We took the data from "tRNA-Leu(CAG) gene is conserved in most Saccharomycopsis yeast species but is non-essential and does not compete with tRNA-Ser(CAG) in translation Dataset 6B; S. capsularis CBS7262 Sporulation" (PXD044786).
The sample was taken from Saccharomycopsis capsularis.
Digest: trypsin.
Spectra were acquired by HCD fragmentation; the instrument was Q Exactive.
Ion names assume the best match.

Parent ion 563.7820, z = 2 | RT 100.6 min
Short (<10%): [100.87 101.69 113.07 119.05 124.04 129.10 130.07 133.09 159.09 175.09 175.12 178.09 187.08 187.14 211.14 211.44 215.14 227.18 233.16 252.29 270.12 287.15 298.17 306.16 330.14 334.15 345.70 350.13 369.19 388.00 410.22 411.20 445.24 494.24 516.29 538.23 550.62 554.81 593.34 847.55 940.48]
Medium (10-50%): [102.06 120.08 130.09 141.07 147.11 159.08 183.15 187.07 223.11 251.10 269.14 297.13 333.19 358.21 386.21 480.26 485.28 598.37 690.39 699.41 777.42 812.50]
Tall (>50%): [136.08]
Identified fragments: 102.06 [imm E] | 120.08 [imm F] | 129.10 [y1-H2O] | 130.09 [y1-NH3] | 136.08 [imm Y] | 147.11 [y1] | 159.08 [a2] | 159.09 [imm W] | 183.15 [int(PI-CO)] | 187.07 [b2] | 211.14 [int(PI)] | 223.11 [int(YS-CO)] | 251.10 [int(YS)] | 298.17 [int(SPI)] | 306.16 [int(FW-CO)] | 333.19 [y2] | 334.15 [int(FW)] | 345.70 [y5 2+] | 350.13 [b3] | 358.21 [int(PIF)] | 445.24 [int(SPIF)] | 480.26 [y3] | 593.34 [y4] | 690.39 [y5] | 777.42 [y6] | 940.48 [y7]
Candidate: GEYSPIFWK (99%)
Theoretical neutral mass: 1125.5495 Da
Mass error: -0.0 ppm
Intensity explained: 61%
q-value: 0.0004
Protein: Endonuclease/exonuclease/phosphatase domain-containing protein (DASC09_039180, A0AAV5QP68)
Residues: 131-139
Precursor neutral mass: 1125.549 Da
Order taken from the database: G1-E2